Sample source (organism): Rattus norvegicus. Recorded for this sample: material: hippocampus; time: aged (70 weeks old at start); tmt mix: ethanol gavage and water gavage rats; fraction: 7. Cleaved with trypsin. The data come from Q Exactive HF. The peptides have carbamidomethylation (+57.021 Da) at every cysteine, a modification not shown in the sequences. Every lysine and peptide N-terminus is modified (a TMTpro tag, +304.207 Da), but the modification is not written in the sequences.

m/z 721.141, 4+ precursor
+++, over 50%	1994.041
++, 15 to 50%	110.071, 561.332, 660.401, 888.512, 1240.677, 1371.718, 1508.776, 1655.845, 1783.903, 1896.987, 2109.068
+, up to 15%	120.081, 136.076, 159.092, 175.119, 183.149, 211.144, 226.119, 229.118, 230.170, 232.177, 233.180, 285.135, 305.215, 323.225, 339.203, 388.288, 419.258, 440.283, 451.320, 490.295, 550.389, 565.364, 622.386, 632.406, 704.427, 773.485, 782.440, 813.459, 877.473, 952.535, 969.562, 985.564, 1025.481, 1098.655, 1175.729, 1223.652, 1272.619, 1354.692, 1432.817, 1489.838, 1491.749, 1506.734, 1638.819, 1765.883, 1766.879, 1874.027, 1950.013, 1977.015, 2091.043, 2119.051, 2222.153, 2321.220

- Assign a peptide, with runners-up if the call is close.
  NAAVIDPLQFHMGVDRPGVTNVAR
Certainty: 99%

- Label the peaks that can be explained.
  y18+ (1994.041), y15+ (1655.845), y16+ (1783.903), b4+ (660.401), y14+ (1508.776), b3+ (561.332), b6+ (888.512), y13+ (1371.718), imm(H) (110.071), y17+ (1896.987), y19+ (2109.068), y12+ (1240.677), y18-NH3+ (1977.015), y16-NH3+ (1766.879), b2+ (490.295), y8+ (813.459), y9+ (969.562), b5+ (773.485), y20+ (2222.153), y1+ (175.119), y16-H2O+ (1765.883), int PLQ (339.203), int PL-CO (183.149), cleaved tag (305.215), b1+ (419.258), y14-NH3+ (1491.749), imm(F) (120.081), y19-H2O+ (2091.043), y12-NH3+ (1223.652), y15-NH3+ (1638.819), y21+ (2321.220), int PL (211.144), y13-NH3+ (1354.692), y9-NH3+ (952.535), int FH (285.135), a4+ (632.406), int ID (229.118), b7+ (985.564), b8+ (1098.655)

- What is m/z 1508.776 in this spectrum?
  At m/z 1508.776: y14+, corresponding to the last 14 residues (HMGVDRPGVTNVAR), charge 1+.

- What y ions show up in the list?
  y1, y8, y9, y12, y13, y14, y15, y16, y17, y18, y19, y20 and y21.

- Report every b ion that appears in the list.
  b1, b2, b3, b4, b5, b6, b7 and b8.